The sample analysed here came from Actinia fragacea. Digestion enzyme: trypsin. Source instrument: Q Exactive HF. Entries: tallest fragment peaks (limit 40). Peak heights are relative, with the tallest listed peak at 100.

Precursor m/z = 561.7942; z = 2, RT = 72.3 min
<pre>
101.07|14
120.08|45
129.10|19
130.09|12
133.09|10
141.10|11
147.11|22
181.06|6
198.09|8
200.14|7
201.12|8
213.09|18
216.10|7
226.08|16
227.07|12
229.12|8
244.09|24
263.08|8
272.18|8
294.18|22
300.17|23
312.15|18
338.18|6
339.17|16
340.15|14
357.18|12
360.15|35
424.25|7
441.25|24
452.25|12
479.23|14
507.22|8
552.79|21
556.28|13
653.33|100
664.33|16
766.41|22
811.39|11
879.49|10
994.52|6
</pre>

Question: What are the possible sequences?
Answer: QDILPDFFK (confidence 99%)

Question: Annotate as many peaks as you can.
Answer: 147.11 y1, 294.18 y2, 441.25 y3, 556.28 y4, 653.33 y5, 766.41 y6, 879.49 y7, 994.52 y8, 244.09 b2, 357.18 b3, 129.10 y1-H2O, 130.09 y1-NH3, 226.08 b2-H2O, 227.07 b2-NH3, 339.17 b3-H2O, 340.15 b3-NH3, 452.25 b4-H2O, 664.33 b6-H2O, 811.39 b7-H2O, 101.07 a1, 216.10 a2, 552.79 parent-H2O++, 201.12 int(DI-CO), 213.09 int(PD), 229.12 int(DI), 360.15 int(PDF), 507.22 int(PDFF), 120.08 F immonium

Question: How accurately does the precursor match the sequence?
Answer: The computed m/z is 561.7951; the error is therefore -1.7 ppm.